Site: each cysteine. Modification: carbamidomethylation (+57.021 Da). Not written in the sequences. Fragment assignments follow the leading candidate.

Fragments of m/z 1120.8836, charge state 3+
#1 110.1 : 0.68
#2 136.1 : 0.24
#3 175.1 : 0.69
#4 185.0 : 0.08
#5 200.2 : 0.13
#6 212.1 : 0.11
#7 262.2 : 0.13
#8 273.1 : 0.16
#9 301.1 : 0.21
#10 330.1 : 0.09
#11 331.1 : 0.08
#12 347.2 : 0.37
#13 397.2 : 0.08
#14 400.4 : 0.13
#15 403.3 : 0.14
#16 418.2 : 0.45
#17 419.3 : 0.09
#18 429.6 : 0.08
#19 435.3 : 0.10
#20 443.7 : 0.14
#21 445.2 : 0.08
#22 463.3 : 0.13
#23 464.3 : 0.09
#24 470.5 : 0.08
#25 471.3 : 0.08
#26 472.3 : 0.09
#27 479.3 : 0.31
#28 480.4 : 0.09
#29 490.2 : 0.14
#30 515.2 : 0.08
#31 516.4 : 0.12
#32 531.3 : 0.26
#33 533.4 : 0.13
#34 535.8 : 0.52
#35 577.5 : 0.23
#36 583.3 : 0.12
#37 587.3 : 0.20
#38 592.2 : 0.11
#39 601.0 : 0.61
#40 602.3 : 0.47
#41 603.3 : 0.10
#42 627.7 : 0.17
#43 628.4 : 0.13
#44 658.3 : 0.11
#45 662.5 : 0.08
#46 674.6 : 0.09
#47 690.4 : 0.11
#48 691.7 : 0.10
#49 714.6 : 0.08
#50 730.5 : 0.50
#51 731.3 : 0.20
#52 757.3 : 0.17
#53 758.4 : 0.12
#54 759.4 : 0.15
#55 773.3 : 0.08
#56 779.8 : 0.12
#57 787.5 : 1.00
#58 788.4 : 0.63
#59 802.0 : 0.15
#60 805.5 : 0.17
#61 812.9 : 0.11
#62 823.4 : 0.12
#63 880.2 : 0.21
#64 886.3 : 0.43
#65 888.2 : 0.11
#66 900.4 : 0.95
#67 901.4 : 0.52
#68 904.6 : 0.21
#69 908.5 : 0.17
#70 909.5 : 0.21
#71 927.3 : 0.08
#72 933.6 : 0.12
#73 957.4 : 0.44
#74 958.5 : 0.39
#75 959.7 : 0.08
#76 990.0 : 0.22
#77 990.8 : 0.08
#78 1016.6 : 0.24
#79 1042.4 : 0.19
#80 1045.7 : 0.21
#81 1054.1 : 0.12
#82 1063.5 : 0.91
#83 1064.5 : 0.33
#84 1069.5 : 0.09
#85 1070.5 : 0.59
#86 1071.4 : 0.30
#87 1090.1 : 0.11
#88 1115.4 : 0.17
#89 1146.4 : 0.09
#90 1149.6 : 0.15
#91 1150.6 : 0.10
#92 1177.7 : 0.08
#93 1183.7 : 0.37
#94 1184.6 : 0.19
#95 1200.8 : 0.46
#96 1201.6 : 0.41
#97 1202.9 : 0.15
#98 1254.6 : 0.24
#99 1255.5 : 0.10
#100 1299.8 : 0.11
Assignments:
  175.1 y1 +R
  347.2 y3 +GD
  418.2 y4 +A
  531.3 y5 +L
  602.3 y6 +A
  730.5 y7 +Q
  787.5 y8 +G
  900.4 y9 +L
  1063.5 y10 +Y
  1200.8 y11 +H
  601.0 y11^2
  1299.8 y12 +V
  823.4 y15^2 +ADC
  880.2 y16^2 +L
  908.5 y17^2 +G
  990.0 y18^2 +Y
  1054.1 y19^2 +Q
  1146.4 y21^2 +LA
  472.3 b4
  587.3 b5 +D
  658.3 b6 +A
  757.3 b7 +V
  886.3 b8 +E
  443.7 b8^2
  957.4 b9 +A
  479.3 b9^2
  1070.5 b10 +L
  535.8 b10^2
  1183.7 b11 +L
  1254.6 b12 +A
  802.0 b15^2 +QYG
  1149.6 b21^2
  273.1 y2-NH3
  330.1 y3-NH3 or b6^2
  110.1 imm. H
  136.1 imm. Y
  419.3 y4 M+1
  603.3 y6 M+1
  731.3 y7 M+1
  788.4 y8 M+1
  901.4 y9 M+1
  1064.5 y10 M+1
  1071.4 b10 M+1
  1184.6 b11 M+1
  1201.6 y11 M+1
  1255.5 b12 M+1
Peptide candidates: {"AEDRDAVEALLAQYGLADCVHYLGQALAGDR": "99%"}
Modified residues: only the fixed ones; Molecular formula: C144H226N42O49S; Mass error: +2.5 ppm; Intensity explained: 69%; Cleavages seen: 24 of 30; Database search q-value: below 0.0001

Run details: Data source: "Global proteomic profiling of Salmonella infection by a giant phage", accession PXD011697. The sample was prepared from Salmonella phage SPN3US. Experimental condition: material: cells; medium: M9CA medium with glucose. The peptides result from digestion with trypsin. Instrument of acquisition: Orbitrap Fusion Lumos. Expect fragment mass errors of up to 0.5 m/z.